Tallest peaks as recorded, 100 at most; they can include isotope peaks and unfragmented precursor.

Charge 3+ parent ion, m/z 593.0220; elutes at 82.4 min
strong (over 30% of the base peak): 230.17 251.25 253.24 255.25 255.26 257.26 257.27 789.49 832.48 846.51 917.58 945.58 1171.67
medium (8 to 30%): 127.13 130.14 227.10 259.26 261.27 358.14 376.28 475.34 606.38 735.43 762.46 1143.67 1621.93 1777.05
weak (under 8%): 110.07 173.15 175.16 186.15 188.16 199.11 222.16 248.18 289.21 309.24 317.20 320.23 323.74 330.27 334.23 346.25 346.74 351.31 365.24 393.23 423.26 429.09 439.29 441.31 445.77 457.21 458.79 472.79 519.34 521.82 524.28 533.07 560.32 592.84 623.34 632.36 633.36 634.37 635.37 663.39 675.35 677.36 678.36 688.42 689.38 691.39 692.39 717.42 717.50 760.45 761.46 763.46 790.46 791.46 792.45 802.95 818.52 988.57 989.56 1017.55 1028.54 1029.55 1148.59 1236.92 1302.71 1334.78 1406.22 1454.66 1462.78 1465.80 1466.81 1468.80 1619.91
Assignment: [+229.1629]-SK[+229.1629]DGVPEMVK[+229.1629]
Certainty: 0.99
Formula: C70[13C]12H140N15[15N]3O22S; Calculated monoisotopic mass: 1776.0424 Da; Precursor mass error: +1.0 ppm; Intensity explained: 45%; Cleavages seen: 8 of 9
Peak assignments:
m/z 127.13: reporter
m/z 130.14: reporter
m/z 230.17: tag ion
m/z 289.21: a1
m/z 317.20: b1
m/z 358.14: internal PEM
m/z 376.28: y1
m/z 457.21: internal VPEM
m/z 475.34: y2
m/z 521.82: b6^2
m/z 606.38: y3
m/z 717.42: y4-18
m/z 735.43: y4
m/z 789.49: b3
m/z 818.52: a4
m/z 832.48: y5
m/z 846.51: b4
m/z 917.58: a5
m/z 945.58: b5
m/z 988.57: y7
m/z 1143.67: a7
m/z 1171.67: b7
m/z 1302.71: b8
m/z 1777.05: precursor

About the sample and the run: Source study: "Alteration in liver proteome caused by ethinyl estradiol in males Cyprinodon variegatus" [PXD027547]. The sample was sourced from Cyprinodon variegatus. The sample: run type: fraction series; material: liver; sex: male; TMT mix: 5 ethinyl estradiol 100 ng/L pools and 5 solvent control (DMSO) pools; time: 7 days exposure. Digest: trypsin. Spectrometer: LTQ Orbitrap Elite.